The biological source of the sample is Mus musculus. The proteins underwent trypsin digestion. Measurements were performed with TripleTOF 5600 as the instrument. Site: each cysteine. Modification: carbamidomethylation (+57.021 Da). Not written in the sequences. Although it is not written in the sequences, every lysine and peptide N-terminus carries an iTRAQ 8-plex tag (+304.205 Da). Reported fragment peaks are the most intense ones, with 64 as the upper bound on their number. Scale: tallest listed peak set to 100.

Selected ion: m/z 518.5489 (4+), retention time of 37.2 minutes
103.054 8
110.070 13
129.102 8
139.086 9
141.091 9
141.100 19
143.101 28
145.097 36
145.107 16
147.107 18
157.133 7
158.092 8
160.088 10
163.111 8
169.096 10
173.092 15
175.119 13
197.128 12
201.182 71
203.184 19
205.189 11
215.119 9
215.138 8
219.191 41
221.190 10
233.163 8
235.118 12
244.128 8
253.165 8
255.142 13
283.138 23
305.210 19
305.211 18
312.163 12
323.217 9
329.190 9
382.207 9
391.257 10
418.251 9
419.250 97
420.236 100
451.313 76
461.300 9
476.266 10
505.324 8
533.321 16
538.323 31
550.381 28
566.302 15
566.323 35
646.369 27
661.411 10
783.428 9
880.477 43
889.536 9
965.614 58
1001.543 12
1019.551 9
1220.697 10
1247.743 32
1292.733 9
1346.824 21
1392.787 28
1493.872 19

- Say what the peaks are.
  y1 +R at 175.12, y3 +GP at 329.19, y4 +F at 476.27, y6 +GI at 646.37, y7 +H at 783.43, y8 +P at 880.48, y11 +AIR at 1220.70, y13 +TA at 1392.79, b1 +N at 419.25, b2 +F at 566.32, y1-17 at 158.09, y2-17 at 255.14, y3-17 at 312.16, y9-17 at 1019.55, a1 at 391.26, a2 at 538.32, internal TAA at 244.13, Imm-H at 110.07, tag ion at 305.21

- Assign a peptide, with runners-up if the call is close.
  NFLTAAIRPHGIFGPR (0.99)

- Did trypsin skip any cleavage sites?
  No site was missed.

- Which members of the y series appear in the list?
  y1, y3, y4, y6, y7, y8, y11 and y13.

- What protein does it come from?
  Sterol-4-alpha-carboxylate 3-dehydrogenase, decarboxylating (Nsdhl, Q9R1J0), residues 181 to 196.

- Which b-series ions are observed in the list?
  b1 and b2.